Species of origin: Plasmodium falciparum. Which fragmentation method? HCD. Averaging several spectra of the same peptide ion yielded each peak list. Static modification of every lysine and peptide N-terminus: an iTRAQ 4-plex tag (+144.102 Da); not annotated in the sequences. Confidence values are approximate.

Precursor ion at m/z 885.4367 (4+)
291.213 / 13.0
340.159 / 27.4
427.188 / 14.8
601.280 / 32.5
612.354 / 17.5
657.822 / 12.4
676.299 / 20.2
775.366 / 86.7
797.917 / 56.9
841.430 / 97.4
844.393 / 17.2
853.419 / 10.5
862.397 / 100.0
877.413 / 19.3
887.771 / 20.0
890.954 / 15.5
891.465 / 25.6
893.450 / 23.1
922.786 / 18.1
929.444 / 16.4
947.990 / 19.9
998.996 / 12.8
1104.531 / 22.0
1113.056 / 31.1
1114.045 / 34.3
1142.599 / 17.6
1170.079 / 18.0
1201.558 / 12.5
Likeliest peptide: SNDTNVSPNQINDTNVSPNQINDTTVSPHK
Chance of being right: 0.90
Molecular formula: C140[13C]6H236N44[15N]2O56; Monoisotopic mass: 3537.7175 Da; Bond coverage: 12 of 29
Labelled peaks:
- 291.213: y1
- 340.159: PNQ internal
- 427.188: SPNQ internal
- 612.354: y4
- 676.299: b5
- 775.366: b6
- 797.917: y13 2+
- 841.430: y14 2+
- 844.393: b7-H2O
- 862.397: b7
- 890.954: y15 2+
- 891.465: y15 2+ iso1
- 947.990: y16 2+
- 1104.531: y19-NH3 2+
- 1113.056: y19 2+
- 1142.599: y9
- 1201.558: b10